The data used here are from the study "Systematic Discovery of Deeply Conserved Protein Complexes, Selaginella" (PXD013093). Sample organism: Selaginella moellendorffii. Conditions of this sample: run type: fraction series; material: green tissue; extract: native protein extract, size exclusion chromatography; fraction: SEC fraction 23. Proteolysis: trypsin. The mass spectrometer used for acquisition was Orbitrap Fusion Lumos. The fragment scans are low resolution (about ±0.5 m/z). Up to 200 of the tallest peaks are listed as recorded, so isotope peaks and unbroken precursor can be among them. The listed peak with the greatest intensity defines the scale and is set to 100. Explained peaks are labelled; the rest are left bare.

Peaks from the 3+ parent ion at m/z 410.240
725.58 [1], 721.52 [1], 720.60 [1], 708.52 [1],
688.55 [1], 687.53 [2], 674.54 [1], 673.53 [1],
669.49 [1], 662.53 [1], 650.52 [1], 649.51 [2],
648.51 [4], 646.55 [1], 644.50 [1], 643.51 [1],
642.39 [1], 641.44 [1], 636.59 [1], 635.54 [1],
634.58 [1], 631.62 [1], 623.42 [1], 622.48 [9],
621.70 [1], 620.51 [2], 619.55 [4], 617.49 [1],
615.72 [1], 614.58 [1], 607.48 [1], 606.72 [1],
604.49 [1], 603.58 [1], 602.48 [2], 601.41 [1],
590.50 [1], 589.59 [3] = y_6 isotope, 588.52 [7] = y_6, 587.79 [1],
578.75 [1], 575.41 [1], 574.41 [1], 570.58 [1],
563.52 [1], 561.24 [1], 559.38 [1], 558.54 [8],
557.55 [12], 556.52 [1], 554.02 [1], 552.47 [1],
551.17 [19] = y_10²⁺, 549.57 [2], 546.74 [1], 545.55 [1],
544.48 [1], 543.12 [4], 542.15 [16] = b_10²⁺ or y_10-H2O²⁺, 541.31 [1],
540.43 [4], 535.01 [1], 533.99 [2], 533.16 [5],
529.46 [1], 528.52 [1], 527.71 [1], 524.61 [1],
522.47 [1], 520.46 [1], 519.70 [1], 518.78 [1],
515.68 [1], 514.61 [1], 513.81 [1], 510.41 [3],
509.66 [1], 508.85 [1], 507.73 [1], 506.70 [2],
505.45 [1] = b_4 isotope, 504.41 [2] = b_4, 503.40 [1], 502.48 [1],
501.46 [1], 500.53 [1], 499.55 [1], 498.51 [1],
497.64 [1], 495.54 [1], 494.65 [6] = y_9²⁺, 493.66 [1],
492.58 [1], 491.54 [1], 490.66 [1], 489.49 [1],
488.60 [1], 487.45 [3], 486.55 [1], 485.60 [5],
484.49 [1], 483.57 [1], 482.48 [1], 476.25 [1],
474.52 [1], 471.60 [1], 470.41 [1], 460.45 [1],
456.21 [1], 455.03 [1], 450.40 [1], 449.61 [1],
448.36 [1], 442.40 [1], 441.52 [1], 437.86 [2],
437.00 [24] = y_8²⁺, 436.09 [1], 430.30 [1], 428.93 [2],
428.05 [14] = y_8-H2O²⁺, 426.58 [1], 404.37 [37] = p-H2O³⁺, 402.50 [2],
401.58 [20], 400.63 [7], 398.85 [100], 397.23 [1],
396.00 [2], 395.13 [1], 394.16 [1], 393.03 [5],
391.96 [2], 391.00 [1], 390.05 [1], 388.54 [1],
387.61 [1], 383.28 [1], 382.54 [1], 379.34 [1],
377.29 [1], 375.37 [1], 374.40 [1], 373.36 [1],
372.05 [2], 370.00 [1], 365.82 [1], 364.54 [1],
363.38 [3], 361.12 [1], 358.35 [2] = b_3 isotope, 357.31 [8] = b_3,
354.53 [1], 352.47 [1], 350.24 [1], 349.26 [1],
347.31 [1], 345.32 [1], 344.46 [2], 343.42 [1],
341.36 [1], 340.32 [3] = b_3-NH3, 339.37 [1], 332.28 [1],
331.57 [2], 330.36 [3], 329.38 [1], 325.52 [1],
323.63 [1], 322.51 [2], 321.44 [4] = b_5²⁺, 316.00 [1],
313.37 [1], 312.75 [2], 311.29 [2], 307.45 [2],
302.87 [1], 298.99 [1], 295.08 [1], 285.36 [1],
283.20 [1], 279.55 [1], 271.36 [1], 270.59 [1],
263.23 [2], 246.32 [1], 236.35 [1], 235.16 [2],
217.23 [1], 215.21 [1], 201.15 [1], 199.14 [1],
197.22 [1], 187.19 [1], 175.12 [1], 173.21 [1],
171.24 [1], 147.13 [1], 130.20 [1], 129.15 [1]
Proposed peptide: KIDFHTGVLAK, 99%
Theoretical neutral mass: 1227.6976 Da; Matched intensity: 29%; Stretches of unproven order: T6-K11